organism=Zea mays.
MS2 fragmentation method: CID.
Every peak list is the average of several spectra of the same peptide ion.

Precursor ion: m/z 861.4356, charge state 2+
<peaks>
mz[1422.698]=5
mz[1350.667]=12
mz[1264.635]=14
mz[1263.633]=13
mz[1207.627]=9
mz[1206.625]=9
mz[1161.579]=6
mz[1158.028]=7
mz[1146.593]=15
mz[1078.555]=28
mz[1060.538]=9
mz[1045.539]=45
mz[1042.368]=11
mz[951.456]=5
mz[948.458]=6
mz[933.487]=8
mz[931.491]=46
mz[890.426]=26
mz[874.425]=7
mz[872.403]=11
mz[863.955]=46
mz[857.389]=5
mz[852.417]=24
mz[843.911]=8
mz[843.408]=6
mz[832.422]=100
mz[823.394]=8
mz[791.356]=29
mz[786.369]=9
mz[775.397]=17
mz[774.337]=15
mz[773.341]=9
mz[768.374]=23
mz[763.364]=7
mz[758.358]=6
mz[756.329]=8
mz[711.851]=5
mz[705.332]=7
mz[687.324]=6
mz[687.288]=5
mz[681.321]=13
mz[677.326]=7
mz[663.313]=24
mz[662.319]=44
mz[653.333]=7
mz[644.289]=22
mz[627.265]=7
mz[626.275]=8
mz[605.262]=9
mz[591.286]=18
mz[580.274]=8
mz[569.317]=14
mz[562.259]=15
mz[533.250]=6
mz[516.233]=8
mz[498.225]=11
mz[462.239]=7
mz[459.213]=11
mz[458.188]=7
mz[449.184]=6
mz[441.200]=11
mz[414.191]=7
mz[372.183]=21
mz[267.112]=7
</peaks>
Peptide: SVNASGQFVGLAEMVGR [almost certain]
Modified residues: none
Matched intensity: 64%
Bond coverage: 11 of 16
Fragment annotation: {"y8": 832.422, "y9": 931.491, "y6": 662.319, "b8": 791.356, "y10": 1078.555, "b9": 890.426, "parent-H2O++": 852.417, "y6 13C": 663.313, "y15++": 768.374, "b7": 644.289, "b4": 372.183, "y5": 591.286, "y7": 775.397, "b8-NH3": 774.337, "y12 13C": 1264.635, "y12": 1263.633, "y13": 1350.667, "b9-H2O": 872.403, "b5-H2O": 441.200, "b5": 459.213, "b6-H2O": 498.225, "y11 13C": 1207.627, "b8-H2O": 773.341, "y11": 1206.625, "b11": 1060.538, "b6": 516.233, "b7-H2O": 626.275, "b7-NH3": 627.265, "y4": 462.239, "a8": 763.364}